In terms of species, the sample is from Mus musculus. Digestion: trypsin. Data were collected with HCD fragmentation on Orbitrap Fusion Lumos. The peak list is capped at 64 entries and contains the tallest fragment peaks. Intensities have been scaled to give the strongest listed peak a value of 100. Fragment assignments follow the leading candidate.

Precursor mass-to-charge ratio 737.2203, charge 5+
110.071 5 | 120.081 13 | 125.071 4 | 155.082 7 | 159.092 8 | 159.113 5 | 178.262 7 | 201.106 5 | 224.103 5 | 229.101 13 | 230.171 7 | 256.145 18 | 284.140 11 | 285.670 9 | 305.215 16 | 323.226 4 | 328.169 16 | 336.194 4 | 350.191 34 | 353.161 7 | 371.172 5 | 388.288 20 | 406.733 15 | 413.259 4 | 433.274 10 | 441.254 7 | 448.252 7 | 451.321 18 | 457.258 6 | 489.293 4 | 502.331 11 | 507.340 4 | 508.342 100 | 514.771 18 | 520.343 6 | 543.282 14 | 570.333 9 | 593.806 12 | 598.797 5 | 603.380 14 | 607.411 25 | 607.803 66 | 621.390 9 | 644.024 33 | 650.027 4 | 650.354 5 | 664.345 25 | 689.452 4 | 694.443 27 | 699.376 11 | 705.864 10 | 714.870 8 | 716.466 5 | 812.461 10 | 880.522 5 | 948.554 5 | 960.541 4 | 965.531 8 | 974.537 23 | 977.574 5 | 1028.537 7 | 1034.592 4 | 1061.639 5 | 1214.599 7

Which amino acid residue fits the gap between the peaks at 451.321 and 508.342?
A difference of 57.021 is observed; it matches glycine (G), residue mass 57.021.

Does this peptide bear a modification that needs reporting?
Yes, it carries a TMTpro tag on the N-terminus, a TMTpro tag on K12 and a TMTpro tag on K25.

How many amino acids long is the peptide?
Number of residues: 25.

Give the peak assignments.
y1 +K(tmtpro): 451.32
y2 +G: 508.34
y3 +V: 607.41
y4 +S: 694.44
y5 +W: 880.52
y6 +P: 977.57
y6++: 489.29
y7 +G: 1034.59
b1 +(tmtpro)-Q: 433.27
b2 +H: 570.33
b2++: 285.67
b3 +E: 699.38
b3++: 350.19
b4 +I: 812.46
b4++: 406.73
b5++ +T: 457.26
b6 +D: 1028.54
b6++: 514.77
b7++ +G: 543.28
b8 +E: 1214.60
b8++: 607.80
b9++ +I: 664.35
b10++ +T: 714.87
b12++ +SK(tmtpro): 974.54
b12+++: 650.03
y6-NH3: 960.54
b5-H2O++: 448.25
b8-H2O++: 598.80
b10-H2O++: 705.86
b12-H2O++: 965.53
int(GP): 155.08
int(PM-CO): 201.11
int(PM): 229.10
int(PW-CO): 256.15
int(PW): 284.14
int(PMV): 328.17
int(PWS-H2O): 353.16
int(PWS): 371.17
int(PMVL): 441.25
int(SK(tmtpro)-H2O): 502.33
int(SK(tmtpro)): 520.34
int(TSK(tmtpro)-H2O): 603.38
int(TSK(tmtpro)): 621.39
immonium H: 110.07
immonium F: 120.08
immonium W: 159.09
cleaved tag: 305.22

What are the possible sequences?
(tmtpro)-QHEITDGEITSK(tmtpro)PMVLFLGPWSVGK(tmtpro) (99%)

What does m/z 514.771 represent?
m/z 514.771 is due to b6++, that is, the first 6 residues (QHEITD), charge 2+.

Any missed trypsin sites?
Zero.

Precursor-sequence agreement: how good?
Calculated m/z 737.2157 implies an error of +6.2 ppm.

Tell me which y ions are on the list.
y1, y2, y3, y4, y5, y6 and y7.